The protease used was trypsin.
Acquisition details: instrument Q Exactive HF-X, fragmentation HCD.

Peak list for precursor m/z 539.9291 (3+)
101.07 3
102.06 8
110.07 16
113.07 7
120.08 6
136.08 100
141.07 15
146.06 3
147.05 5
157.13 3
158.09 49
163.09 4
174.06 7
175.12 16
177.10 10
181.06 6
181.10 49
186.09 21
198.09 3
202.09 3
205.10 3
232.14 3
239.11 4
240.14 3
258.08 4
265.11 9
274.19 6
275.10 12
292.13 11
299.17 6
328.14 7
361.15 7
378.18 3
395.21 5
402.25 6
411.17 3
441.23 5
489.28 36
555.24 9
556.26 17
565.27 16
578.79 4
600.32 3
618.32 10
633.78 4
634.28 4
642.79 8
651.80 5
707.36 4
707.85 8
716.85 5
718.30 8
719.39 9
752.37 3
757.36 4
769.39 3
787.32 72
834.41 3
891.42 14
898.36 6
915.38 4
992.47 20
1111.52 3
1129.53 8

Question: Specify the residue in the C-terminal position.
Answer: R = arginine.

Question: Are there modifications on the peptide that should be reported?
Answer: Reportable modification: yes; oxidation to kynurenine on W4.

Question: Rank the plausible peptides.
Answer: NALW[+3.9949]HTGDTESQVR
ID confidence: 0.90
Close rivals: none close

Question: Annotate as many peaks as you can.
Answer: immonium Q = 101.07, immonium E = 102.06, immonium H = 110.07, a2+ = 158.09, y1+ = 175.12, b2+ = 186.09, y2+ = 274.19, b3+ = 299.17, y3+ = 402.25, LW[+3.9949]H internal = 441.23, y4+ = 489.28, y10-H2O++ = 556.26, y10++ = 565.27, y5-H2O+ = 600.32, y5+ = 618.32, y11-NH3++ = 651.80, y12-H2O++ = 707.85, y12++ = 716.85, y13++ = 752.37, y7+ = 834.41, y8+ = 891.42, y9+ = 992.47, y10-H2O+ = 1111.52, y10+ = 1129.53

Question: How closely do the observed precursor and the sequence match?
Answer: The theoretical value, m/z 539.9254, yields a relative error of +6.9 ppm.